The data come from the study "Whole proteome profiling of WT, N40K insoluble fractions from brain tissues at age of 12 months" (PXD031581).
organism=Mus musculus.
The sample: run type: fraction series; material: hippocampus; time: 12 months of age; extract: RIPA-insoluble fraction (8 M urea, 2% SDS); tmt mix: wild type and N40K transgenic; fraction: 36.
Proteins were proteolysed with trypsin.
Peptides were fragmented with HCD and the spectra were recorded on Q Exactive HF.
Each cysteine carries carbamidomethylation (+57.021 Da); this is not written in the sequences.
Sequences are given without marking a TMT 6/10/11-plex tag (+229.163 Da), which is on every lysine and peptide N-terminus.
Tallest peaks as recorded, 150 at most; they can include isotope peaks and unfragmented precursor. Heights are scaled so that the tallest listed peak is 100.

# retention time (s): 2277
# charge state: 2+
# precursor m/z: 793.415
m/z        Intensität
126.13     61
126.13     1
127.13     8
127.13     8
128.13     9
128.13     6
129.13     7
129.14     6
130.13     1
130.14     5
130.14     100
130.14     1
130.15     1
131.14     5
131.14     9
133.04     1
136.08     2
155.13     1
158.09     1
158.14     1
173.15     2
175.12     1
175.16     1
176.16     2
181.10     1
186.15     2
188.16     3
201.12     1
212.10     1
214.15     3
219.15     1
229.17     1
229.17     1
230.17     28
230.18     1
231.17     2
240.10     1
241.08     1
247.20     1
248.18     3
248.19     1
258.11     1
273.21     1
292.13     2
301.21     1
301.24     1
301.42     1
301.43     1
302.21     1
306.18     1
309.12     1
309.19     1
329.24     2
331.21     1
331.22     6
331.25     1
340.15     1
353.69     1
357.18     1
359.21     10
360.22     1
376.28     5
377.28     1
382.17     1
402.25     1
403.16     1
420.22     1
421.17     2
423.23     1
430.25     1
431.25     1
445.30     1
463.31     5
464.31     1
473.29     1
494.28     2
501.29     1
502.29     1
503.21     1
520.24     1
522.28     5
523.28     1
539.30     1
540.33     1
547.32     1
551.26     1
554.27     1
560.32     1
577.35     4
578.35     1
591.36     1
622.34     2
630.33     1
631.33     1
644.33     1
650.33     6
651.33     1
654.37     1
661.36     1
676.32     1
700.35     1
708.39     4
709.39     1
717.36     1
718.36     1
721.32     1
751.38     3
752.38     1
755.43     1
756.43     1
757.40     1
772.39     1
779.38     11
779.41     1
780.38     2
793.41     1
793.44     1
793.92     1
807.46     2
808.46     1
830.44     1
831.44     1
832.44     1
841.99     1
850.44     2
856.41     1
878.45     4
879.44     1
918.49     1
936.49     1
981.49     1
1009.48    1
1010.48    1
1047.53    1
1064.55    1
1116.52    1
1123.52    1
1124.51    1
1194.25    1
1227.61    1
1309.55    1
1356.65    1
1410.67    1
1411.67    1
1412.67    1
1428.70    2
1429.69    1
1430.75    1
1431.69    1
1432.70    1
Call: EYQEVMNSK
Match probability: 90%
Other possibilities: none in contention
Formula: C63[13C]8H114N14[15N]2O22S
Calculated monoisotopic mass: 1584.8223 Da
Matched intensity: 85%
Bonds covered: 8 of 8
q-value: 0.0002
Order taken from the database: none
Assigned peaks: 126.13 = reporter, 126.13 = reporter, 127.13 = reporter, 127.13 = reporter, 128.13 = reporter, 128.13 = reporter, 129.13 = reporter, 129.14 = reporter, 130.13 = reporter, 130.14 = reporter, 130.14 = reporter, 130.14 = reporter, 130.15 = reporter, 131.14 = reporter, 131.14 = reporter, 136.08 = immonium Y, 230.17 = tag ion, 231.17 = tag ion 13C, 240.10 = int QE-H2O, 258.11 = int QE, 292.13 = int YQ, 331.22 = a1, 357.18 = int QEV, 359.21 = b1, 360.22 = b1 13C, 376.28 = y1, 377.28 = y1 13C, 403.16 = int YQE-H2O, 421.17 = int YQE, 445.30 = y2-H2O, 463.31 = y2, 464.31 = y2 13C, 494.28 = a2, 520.24 = int YQEV, 522.28 = b2, 523.28 = b2 13C, 560.32 = y3-NH3, 577.35 = y3, 578.35 = y3 13C, 622.34 = a3, 650.33 = b3, 651.33 = b3 13C, 708.39 = y4, 709.39 = y4 13C, 751.38 = a4, 752.38 = a4 13C, 779.38 = b4, 780.38 = b4 13C, 807.46 = y5, 808.46 = y5 13C, 878.45 = b5, 879.44 = b5 13C, 918.49 = y6-H2O, 981.49 = a6, 1009.48 = b6, 1010.48 = b6 13C, 1047.53 = y7-NH3, 1064.55 = y7
Probably co-isolated: AEAESLYQSK, 2+, precursor 792.44. Ions: 430.25 = b2, 501.29 = b3, 591.36 = y3, 630.33 = b4, 717.36 = b5, 830.44 = b6